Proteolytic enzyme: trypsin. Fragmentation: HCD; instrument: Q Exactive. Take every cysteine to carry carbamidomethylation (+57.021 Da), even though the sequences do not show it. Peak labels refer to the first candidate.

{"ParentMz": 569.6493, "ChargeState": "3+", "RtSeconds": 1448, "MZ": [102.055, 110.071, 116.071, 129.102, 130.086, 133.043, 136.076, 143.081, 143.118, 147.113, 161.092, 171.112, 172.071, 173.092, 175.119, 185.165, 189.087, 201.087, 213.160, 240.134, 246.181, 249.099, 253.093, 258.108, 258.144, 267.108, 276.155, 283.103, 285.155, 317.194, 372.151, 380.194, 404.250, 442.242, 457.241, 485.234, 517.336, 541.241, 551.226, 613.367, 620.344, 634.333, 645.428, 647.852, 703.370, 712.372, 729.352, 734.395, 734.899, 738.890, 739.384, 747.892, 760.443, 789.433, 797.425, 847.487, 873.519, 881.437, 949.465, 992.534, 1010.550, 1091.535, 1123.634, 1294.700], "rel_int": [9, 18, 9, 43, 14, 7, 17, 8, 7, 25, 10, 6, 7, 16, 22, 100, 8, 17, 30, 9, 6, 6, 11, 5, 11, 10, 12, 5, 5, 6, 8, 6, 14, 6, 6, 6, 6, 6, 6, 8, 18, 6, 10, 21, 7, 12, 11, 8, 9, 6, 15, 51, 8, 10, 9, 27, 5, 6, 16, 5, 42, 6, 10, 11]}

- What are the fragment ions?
  - 147.113: y1
- 276.155: y2
- 404.250: y3
- 517.336: y4
- 645.428: y5
- 847.487: y7
- 1010.550: y8
- 1123.634: y9
- 1294.700: y11
- 647.852: y11++
- 712.372: y12++
- 747.892: y13++
- 797.425: y14++
- 213.160: b2
- 129.102: y1-H2O
- 130.086: y1-NH3
- 258.144: y2-H2O
- 992.534: y8-H2O
- 703.370: y12-H2O++
- 738.890: y13-H2O++
- 739.384: y13-NH3++
- 185.165: a2
- 143.118: internal-VA-CO
- 171.112: internal-VA
- 172.071: internal-GN
- 173.092: internal-AE-CO
- 201.087: internal-AE
- 258.108: internal-AEG
- 285.155: internal-GNL
- 372.151: internal-AEGN
- 102.055: imm. E
- 136.076: imm. Y

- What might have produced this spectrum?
  LVAEGNLYSDKIKEK
Estimated confidence: very high

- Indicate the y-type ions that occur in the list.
  y1, y2, y3, y4, y5, y7, y8, y9, y11, y12, y13 and y14.

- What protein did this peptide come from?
  Spectrin beta chain, erythrocytic (SPTB, P11277), residues 1234 to 1248.

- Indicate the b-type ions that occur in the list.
  b2.